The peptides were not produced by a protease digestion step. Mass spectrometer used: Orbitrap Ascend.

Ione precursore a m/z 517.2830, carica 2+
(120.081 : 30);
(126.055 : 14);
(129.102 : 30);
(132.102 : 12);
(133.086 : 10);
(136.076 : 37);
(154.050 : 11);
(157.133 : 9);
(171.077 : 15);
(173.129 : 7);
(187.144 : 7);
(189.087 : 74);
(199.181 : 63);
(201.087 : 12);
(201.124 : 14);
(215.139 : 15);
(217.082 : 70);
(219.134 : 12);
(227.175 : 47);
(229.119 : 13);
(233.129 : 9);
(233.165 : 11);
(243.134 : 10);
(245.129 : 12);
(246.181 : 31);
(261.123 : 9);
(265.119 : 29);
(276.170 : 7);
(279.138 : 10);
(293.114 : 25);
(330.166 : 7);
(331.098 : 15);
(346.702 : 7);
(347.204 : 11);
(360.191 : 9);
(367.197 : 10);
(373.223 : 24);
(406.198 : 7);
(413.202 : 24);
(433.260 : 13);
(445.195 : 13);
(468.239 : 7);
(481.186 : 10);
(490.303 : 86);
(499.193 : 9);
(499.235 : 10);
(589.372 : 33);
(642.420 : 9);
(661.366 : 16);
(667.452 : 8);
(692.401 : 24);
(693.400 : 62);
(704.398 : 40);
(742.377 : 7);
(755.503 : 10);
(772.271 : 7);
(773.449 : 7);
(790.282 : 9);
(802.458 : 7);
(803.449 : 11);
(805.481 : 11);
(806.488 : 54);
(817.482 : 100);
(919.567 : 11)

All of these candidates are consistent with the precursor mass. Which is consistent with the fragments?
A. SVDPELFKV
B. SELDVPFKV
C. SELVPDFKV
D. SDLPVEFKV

The answer is B, SELDVPFKV.

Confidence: secure
Annotated peaks: [(120.08, "immonium F"), (189.09, "a2"), (217.08, "b2"), (246.18, "y2"), (330.17, "b3"), (373.22, "internal-PFK"), (445.20, "b4"), (490.30, "y4"), (589.37, "y5"), (704.40, "y6"), (817.48, "y7")]